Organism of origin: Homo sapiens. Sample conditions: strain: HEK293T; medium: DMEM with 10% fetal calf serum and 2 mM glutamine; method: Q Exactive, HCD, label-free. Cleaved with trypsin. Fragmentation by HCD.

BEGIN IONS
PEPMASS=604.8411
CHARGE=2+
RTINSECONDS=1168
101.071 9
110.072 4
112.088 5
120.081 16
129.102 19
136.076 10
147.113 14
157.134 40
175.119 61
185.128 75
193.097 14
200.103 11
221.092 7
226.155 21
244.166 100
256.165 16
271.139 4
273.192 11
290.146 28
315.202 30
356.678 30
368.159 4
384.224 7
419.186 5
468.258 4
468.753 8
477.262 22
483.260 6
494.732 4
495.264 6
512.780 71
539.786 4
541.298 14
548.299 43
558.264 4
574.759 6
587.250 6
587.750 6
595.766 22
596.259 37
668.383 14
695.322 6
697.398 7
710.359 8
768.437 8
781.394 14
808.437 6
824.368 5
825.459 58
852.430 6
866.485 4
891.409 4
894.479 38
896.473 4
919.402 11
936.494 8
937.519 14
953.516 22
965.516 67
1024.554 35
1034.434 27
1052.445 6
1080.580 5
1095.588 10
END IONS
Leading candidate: LAAQGARPEAPK
Chance of being right: 0.99
Modified residues: none
Formula: C52H89N17O16
Error: +0.3 ppm
Explained intensity: 68%
Bonds covered: 10 of 11
Organism: Homo sapiens
Precursor neutral mass: 1207.668 Da
Order not shown by the fragments: P8-E9
Identified fragments:
101.071: imm. Q
112.088: imm. R-NH3
129.102: y1-H2O+
147.113: y1+
157.134: a2+
185.128: b2+
200.103: AQ internal
226.155: y2-H2O+
244.166: y2+
256.165: b3+
271.139: AAQ internal
315.202: y3+
384.224: b4+
468.258: y9-H2O++
468.753: y9-NH3++
477.262: y9++
483.260: b10++
512.780: y10++
539.786: y11-NH3++
541.298: y5+
548.299: y11++
668.383: b7+
697.398: y6+
768.437: y7+
808.437: y8-NH3+
825.459: y8+
866.485: a9+
894.479: b9+
936.494: y9-NH3+
937.519: a10+
953.516: y9+
965.516: b10+
1024.554: y10+
1095.588: y11+